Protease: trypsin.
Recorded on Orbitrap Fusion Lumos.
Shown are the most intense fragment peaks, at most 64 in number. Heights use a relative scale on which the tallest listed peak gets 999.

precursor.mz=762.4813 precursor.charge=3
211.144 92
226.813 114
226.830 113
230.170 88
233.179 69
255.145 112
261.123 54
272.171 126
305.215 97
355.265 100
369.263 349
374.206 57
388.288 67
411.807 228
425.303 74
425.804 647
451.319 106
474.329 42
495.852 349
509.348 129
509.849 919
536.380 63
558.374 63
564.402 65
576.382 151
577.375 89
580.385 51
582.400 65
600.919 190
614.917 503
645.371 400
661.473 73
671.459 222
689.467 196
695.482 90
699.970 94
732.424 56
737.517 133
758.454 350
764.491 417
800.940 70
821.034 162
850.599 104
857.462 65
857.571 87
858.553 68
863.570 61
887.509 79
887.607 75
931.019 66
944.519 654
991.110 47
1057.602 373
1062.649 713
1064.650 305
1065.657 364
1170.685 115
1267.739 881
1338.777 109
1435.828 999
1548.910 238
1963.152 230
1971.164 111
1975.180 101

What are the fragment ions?
272.17 [y2 +PR], 645.37 [y5 +PYL], 758.45 [y6 +L], 944.52 [y8 +GE], 1057.60 [y9 +I], 1170.69 [y10 +L], 1267.74 [y11 +P], 1338.78 [y12 +A], 1435.83 [y13 +P], 1548.91 [y14 +L], 737.52 [b1 +[TMTpro]-K[TMTpro]], 369.26 [b1^2], 850.60 [b2 +L], 425.80 [b2^2], 474.33 [b3^2 +P], 509.85 [b4^2 +A], 558.37 [b5^2 +P], 614.92 [b6^2 +L], 671.46 [b7^2 +I], 699.97 [b8^2 +G], 764.49 [b9^2 +E], 821.03 [b10^2 +L], 255.15 [y2-17], 211.14 [int. LP], 261.12 [int. PY], 374.21 [int. LPY], 305.22 [cleaved tag]

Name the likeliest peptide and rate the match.
1. [TMTpro]-K[TMTpro]LPAPLIGELPYLPR, 99%